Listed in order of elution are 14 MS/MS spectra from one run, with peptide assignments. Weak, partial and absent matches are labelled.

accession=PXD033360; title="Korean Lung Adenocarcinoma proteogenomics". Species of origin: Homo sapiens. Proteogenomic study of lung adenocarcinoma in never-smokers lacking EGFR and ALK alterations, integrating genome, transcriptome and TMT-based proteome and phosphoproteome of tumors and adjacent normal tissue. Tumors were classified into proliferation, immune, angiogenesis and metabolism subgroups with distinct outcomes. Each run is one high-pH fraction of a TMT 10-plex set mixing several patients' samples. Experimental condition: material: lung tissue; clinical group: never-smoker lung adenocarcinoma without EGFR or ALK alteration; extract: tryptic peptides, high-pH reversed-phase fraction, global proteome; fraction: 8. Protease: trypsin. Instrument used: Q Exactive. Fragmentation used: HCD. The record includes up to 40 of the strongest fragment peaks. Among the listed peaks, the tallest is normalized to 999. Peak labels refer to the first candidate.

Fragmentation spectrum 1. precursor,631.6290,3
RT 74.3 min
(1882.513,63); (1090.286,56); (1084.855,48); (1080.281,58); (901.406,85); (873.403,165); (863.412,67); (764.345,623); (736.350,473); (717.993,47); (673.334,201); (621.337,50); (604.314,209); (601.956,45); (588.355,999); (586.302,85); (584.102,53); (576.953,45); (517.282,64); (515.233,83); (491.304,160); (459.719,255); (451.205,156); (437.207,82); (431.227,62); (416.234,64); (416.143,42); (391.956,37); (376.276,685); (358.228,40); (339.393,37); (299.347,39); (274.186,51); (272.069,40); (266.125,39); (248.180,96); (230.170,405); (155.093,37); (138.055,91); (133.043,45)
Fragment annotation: 376.28 [y1 +K[+229.1629]], 491.30 [y2 +D], 588.36 [y3 +P], 863.41 [y5 +C[+57.0215]D], 416.23 [b2 +[+229.1629]-GE], 517.28 [b3 +T], 604.31 [b4 +S], 764.35 [b5 +C[+57.0215]], 901.41 [b6 +H], 451.21 [b6++], 515.23 [b7++ +Q], 586.30 [b4-H2O], 736.35 [a5], 873.40 [a6], 266.13 [internal HQ], 133.04 [imm. C(cam)], 230.17 [intact tag]
Putative peptide: [+229.1629]-GETSC[+57.0215]HQC[+57.0215]DPDK[+229.1629] selected as M+1 (confidence 0.99)

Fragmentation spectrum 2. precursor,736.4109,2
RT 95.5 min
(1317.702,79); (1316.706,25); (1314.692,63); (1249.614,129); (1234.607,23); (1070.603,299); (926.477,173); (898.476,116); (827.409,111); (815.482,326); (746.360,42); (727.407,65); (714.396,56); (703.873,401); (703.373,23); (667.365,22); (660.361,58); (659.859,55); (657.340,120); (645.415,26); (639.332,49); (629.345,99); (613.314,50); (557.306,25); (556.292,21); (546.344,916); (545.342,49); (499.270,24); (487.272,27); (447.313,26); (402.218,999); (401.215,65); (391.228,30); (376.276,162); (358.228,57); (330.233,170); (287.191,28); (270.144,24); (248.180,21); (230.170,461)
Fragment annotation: 376.28 [y1 +K[+229.1629]], 546.34 [y3 +P[+15.9949]G], 645.42 [y4 +V], 815.48 [y6 +P[+15.9949]G], 1070.60 [y9 +PGT], 287.19 [b1 +[+229.1629]-G], 402.22 [b2 +D], 499.27 [b3 +P], 556.29 [b4 +G], 657.34 [b5 +T], 827.41 [b7 +P[+15.9949]G], 926.48 [b8 +V], 639.33 [b5-H2O], 629.35 [a5], 898.48 [a8], 727.41 [precursor-H2O++], 270.14 [internal P[+15.9949]GV], 230.17 [intact tag]
Putative peptide: [+229.1629]-GDPGTP[+15.9949]GVP[+15.9949]GK[+229.1629] (confidence 0.75); else another sequence or form (confidence 0.25)

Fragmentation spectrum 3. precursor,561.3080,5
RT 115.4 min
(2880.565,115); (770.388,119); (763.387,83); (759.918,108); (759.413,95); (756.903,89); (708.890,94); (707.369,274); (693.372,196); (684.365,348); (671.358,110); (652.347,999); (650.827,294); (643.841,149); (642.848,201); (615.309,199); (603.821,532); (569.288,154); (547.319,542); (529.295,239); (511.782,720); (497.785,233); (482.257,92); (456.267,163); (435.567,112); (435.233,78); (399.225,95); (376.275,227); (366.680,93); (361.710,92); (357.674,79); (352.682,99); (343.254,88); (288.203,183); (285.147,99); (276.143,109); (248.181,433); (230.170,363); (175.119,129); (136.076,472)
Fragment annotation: 376.28 [y1 +K[+229.1629]], 603.82 [y8++], 652.35 [y9++ +P], 435.23 [y9+++], 708.89 [y10++ +L], 759.41 [y11++ +T], 399.23 [b5++], 511.78 [b7++ +PQ], 642.85 [b9++ +VY], 693.37 [b10++ +T], 684.37 [b10-H2O++], 136.08 [imm. Y], 230.17 [intact tag], 435.57 [y9+++ M+1], 759.92 [y11++ M+1]
Putative peptide: [+229.1629]-GQPREPQVYTLPPSREEMTK[+229.1629] selected as M+1 (confidence 0.90)

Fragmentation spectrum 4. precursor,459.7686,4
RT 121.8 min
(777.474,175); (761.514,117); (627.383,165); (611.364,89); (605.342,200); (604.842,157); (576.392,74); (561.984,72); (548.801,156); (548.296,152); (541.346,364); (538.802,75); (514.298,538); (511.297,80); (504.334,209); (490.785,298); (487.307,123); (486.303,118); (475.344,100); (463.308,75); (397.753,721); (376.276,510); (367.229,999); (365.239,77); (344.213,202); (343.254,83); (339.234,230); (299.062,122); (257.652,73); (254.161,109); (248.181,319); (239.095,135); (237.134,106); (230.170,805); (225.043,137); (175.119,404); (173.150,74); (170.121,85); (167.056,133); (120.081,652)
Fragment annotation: 175.12 [y1 +R], 541.35 [y5], 397.75 [y7++ +PR], 490.79 [y9++ +GE], 548.30 [y10++ +D], 604.84 [y11++ +L], 367.23 [b1 +[+229.1629]-H], 514.30 [b2 +F], 257.65 [b2++], 627.38 [b3 +L], 777.47 [y7-NH3], 339.23 [a1], 486.30 [a2], 254.16 [internal PR], 120.08 [imm. F], 230.17 [intact tag], 548.80 [y10++ M+1], 605.34 [y11++ M+1]
Putative peptide: [+229.1629]-HFLLDGEPRPVAVR selected as M+1 (confidence 0.99)

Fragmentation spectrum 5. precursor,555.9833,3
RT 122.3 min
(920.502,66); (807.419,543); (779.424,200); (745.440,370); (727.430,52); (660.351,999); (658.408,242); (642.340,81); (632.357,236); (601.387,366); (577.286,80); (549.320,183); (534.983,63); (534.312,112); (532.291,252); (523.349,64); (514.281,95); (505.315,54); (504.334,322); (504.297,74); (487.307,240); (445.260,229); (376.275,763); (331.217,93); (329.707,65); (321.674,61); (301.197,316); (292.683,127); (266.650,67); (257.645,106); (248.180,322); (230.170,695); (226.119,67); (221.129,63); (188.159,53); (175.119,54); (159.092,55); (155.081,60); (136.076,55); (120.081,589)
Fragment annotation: 376.28 [y1 +K[+229.1629]], 504.33 [y2 +Q], 601.39 [y3 +P], 301.20 [y3++], 658.41 [y4 +G], 329.71 [y4++], 745.44 [y5 +S], 331.22 [b1 +[+229.1629]-T], 445.26 [b2 +N], 532.29 [b3 +S], 660.35 [b4 +Q], 807.42 [b5 +F], 920.50 [b6 +L], 487.31 [y2-NH3], 292.68 [y3-NH3++], 727.43 [y5-H2O], 514.28 [b3-H2O], 642.34 [b4-H2O], 504.30 [a3], 632.36 [a4], 779.42 [a5], 155.08 [internal GP], 226.12 [internal PQ], 120.08 [imm. F], 230.17 [intact tag]
Putative peptide: [+229.1629]-TNSQFLSGPQK[+229.1629] selected as M+1 (confidence 0.99)

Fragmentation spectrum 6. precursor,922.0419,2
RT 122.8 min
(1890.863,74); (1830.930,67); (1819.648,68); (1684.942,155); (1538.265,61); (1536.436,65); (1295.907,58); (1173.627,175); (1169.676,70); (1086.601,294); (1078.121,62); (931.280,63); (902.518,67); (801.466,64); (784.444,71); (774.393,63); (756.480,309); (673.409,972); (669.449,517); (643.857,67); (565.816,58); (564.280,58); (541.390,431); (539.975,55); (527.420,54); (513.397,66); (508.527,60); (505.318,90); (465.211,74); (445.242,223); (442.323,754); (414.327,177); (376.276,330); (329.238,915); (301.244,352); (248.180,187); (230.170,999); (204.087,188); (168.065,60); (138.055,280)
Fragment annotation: 376.28 [y1 +K[+229.1629]], 505.32 [y2 +E], 673.41 [y4 +PA], 801.47 [y5 +Q], 902.52 [y6 +T], 1086.60 [y8 +PS], 1173.63 [y9 +S], 329.24 [b1 +[+229.1629]-V], 442.32 [b2 +L], 541.39 [b3 +V], 669.45 [b4 +Q], 756.48 [b5 +S], 1169.68 [b9], 784.44 [y5-NH3], 301.24 [a1], 414.33 [a2], 513.40 [a3], 230.17 [intact tag]
Putative peptide: [+229.1629]-VLVQSPSTQPAEK[+229.1629] selected as M+1 (confidence 0.99)

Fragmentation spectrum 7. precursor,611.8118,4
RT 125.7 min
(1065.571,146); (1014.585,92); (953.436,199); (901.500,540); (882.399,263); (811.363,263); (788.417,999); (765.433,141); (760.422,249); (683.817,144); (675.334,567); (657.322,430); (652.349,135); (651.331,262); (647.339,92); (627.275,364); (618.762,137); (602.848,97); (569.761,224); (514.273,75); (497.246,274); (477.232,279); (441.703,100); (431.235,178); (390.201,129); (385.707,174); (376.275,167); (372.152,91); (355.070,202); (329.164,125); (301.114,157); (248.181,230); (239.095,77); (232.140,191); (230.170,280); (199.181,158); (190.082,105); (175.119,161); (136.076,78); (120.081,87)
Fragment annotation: 175.12 [y1 +R], 232.14 [y2 +G], 431.24 [y4 +AQ], 390.20 [b1 +[+229.1629]-C[+57.0215]], 477.23 [b2 +S], 675.33 [b4 +PT], 788.42 [b5 +L], 901.50 [b6 +L], 1014.59 [b7 +L], 514.27 [y5-CH4SO], 651.33 [y6-CH4SO], 811.36 [y7-CH4SO], 882.40 [y8-CH4SO], 953.44 [y9-CH4SO], 657.32 [b4-H2O], 647.34 [a4], 760.42 [a5], 230.17 [intact tag]
Putative peptide: [+229.1629]-C[+57.0215]SPTLLLLNGQAAC[+57.0215]HM[+15.9949]AQGR selected as M+1 (confidence 0.90)

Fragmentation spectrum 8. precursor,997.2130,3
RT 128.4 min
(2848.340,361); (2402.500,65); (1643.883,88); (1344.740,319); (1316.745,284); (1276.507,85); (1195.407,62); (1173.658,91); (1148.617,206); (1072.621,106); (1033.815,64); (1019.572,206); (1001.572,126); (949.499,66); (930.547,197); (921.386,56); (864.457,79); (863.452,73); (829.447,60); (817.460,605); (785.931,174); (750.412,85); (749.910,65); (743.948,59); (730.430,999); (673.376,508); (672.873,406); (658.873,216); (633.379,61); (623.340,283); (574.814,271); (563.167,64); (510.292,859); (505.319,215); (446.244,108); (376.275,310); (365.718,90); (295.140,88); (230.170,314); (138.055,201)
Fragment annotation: 376.28 [y1 +K[+229.1629]], 505.32 [y2 +E], 633.38 [y3 +Q], 730.43 [y4 +P], 365.72 [y4++], 817.46 [y5 +S], 930.55 [y6 +L], 1072.62 [y8 +AA], 1173.66 [y9 +T], 1643.88 [y15], 446.24 [b2 +[+229.1629]-TD], 1019.57 [b5 +K[+229.1629]TD], 510.29 [b5++], 1148.62 [b6 +E], 574.81 [b6++], 623.34 [b7++ +P], 1344.74 [b8 +V], 672.87 [b8++], 749.91 [b10++ +PG], 863.45 [b13-H2O++], 949.50 [b15-H2O++], 1316.75 [a8], 230.17 [intact tag], 673.38 [b8++ M+1], 750.41 [b10++ M+1]
Putative peptide: [+229.1629]-TDK[+229.1629]TDEPVPGASSATAALSPQEK[+229.1629] selected as M+2 (confidence 0.99)

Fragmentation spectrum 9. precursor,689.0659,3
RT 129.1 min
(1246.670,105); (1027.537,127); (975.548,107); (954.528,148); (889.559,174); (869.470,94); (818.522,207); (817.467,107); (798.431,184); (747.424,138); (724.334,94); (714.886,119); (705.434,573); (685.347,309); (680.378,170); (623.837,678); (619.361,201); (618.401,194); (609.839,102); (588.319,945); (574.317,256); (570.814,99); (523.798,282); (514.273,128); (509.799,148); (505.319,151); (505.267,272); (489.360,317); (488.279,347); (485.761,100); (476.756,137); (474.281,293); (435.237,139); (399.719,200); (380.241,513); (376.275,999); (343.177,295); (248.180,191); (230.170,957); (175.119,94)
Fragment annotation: 376.28 [y1 +K[+229.1629]], 489.36 [y2 +I], 618.40 [y3 +E], 705.43 [y4 +S], 818.52 [y5 +L], 889.56 [y6 +A], 509.80 [y7++ +E], 609.84 [y9++ +EA], 380.24 [b3++ +[+229.1629]-K[+229.1629]GD], 975.55 [b5 +SE], 488.28 [b5++], 523.80 [b6++ +A], 588.32 [b7++ +E], 1246.67 [b8 +A], 623.84 [b8++], 680.38 [b9++ +L], 714.89 [b10-H2O++], 230.17 [intact tag]
Putative peptide: [+229.1629]-K[+229.1629]GDSEAEALSEIK[+229.1629] selected as M+1 (confidence 0.99)

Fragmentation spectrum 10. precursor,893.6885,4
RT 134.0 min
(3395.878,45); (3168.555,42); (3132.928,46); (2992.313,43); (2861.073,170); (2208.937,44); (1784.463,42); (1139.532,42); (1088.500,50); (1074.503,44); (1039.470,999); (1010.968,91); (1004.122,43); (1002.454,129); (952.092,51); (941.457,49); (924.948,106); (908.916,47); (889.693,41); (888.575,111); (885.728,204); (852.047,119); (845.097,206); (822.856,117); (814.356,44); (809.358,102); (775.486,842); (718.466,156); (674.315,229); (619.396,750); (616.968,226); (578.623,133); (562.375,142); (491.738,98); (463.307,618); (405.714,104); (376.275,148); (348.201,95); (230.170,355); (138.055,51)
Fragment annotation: 376.28 [y1 +K[+229.1629]], 463.31 [y2 +S], 562.38 [y3 +V], 619.40 [y4 +G], 718.47 [y5 +V], 775.49 [y6 +G], 888.58 [y7 +I], 1039.47 [b7], 578.62 [b13+++], 924.95 [b14++ +N[+0.9840]], 616.97 [b14+++], 1010.97 [b16++ +GD], 674.32 [b16+++], 852.05 [b21+++], 1074.50 [y19-H2O++], 1002.45 [b16-NH3++], 1088.50 [b18-NH3++], 2992.31 [b26-NH3], 230.17 [intact tag]
Putative peptide: [+229.1629]-SGNC[+57.0215]YLDIRPRGDN[+0.9840]GDTAC[+57.0215]SNEIGVGVSK[+229.1629] selected as M+1 (confidence 0.90)

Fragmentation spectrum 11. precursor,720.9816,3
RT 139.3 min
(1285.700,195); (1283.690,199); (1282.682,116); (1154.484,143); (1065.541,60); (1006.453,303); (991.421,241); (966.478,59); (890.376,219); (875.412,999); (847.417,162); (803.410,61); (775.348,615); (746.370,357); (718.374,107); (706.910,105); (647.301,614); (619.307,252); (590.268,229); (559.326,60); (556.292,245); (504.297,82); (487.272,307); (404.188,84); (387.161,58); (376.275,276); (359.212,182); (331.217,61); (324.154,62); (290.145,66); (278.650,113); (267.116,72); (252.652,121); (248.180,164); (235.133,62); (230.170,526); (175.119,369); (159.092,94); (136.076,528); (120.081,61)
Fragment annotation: 175.12 [y1 +R], 290.15 [y2 +D], 404.19 [y3 +N], 590.27 [y4 +W], 775.35 [y6 +GQ], 890.38 [y7 +D], 991.42 [y8 +T], 1154.48 [y9 +Y], 359.21 [b1 +[+229.1629]-E], 487.27 [b2 +Q], 647.30 [b3 +C[+57.0215]], 746.37 [b4 +V], 875.41 [b5 +E], 1006.45 [b6 +M], 387.16 [y3-NH3], 331.22 [a1], 619.31 [a3], 718.37 [a4], 847.42 [a5], 136.08 [imm. Y], 159.09 [imm. W], 230.17 [intact tag]
Putative peptide: [+229.1629]-EQC[+57.0215]VEMYTDGQWNDR selected as M+1 (confidence 0.99)

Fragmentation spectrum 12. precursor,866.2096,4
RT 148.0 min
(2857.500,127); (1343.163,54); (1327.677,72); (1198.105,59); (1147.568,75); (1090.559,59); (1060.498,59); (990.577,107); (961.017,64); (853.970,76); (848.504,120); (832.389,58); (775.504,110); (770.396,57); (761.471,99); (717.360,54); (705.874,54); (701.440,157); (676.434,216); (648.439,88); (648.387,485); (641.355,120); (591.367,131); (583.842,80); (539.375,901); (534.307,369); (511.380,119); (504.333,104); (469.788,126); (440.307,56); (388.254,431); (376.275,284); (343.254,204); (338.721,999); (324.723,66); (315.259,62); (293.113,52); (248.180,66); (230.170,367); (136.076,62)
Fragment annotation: 376.28 [y1 +K[+229.1629]], 504.33 [y2 +Q], 591.37 [y3 +S], 648.39 [y4 +G], 761.47 [y5 +L], 848.50 [y6 +S], 990.58 [y8 +AA], 853.97 [y12++], 961.02 [y14++ +VD], 1147.57 [y17++ +DEE], 1343.16 [y20++ +YEV], 343.25 [b1 +[+229.1629]-L], 440.31 [b2 +P], 539.38 [b3 +V], 676.43 [b4 +H], 338.72 [b4++], 775.50 [b5 +V], 388.25 [b5++], 469.79 [b6++ +Y], 534.31 [b7++ +E], 583.84 [b8++ +V], 641.36 [b9++ +D], 705.87 [b10++ +E], 770.40 [b11++ +E], 315.26 [a1], 511.38 [a3], 648.44 [a4], 293.11 [internal YE], 717.36 [internal DK[+229.1629]DE], 136.08 [imm. Y], 230.17 [intact tag]
Putative peptide: [+229.1629]-LPVHVYEVDEEVDK[+229.1629]DEDAASLGSQK[+229.1629] selected as M+2 (confidence 0.99)

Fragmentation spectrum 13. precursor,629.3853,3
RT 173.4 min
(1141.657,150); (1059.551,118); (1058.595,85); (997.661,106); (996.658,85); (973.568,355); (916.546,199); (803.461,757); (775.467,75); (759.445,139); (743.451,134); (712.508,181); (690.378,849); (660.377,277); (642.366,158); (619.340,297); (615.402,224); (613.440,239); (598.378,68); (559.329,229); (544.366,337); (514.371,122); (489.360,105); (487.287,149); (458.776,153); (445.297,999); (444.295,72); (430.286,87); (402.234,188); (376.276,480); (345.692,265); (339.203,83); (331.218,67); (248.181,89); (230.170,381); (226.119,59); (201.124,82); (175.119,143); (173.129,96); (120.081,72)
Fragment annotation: 175.12 [y1 +R], 514.37 [y4 +ILL], 613.44 [y5 +V], 712.51 [y6 +V], 996.66 [y10], 331.22 [b1 +[+229.1629]-T], 430.29 [b2 +V], 559.33 [b3 +E], 660.38 [b4 +T], 759.45 [b5 +V], 1059.55 [b9], 642.37 [b4-H2O], 230.17 [intact tag], 997.66 [y10 M+1]
Putative peptide: [+229.1629]-TVETVEGGGLVVILLR selected as M+2 (confidence 0.99)

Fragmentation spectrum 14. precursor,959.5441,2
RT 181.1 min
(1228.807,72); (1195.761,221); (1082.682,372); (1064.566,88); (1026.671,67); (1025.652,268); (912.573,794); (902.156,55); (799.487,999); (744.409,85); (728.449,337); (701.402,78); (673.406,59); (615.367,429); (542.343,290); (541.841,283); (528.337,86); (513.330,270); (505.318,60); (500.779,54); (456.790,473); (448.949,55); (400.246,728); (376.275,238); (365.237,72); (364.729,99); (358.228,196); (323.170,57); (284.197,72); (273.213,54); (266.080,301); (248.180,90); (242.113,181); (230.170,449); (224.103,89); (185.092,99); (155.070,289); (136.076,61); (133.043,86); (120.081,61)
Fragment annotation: 266.08 [y2 +C[+57.0215]S], 358.23 [b2 +[+229.1629]-GA], 528.34 [b4 +LG], 615.37 [b5 +S], 728.45 [b6 +I], 799.49 [b7 +A], 912.57 [b8 +L], 1025.65 [b9 +L], 1082.68 [b10 +G], 1195.76 [b11 +L], 284.20 [internal LLG], 133.04 [imm. C(cam)], 230.17 [intact tag]
Putative peptide: [+229.1629]-GALGSIALLGLVGTTVC[+57.0215]S (confidence 0.99)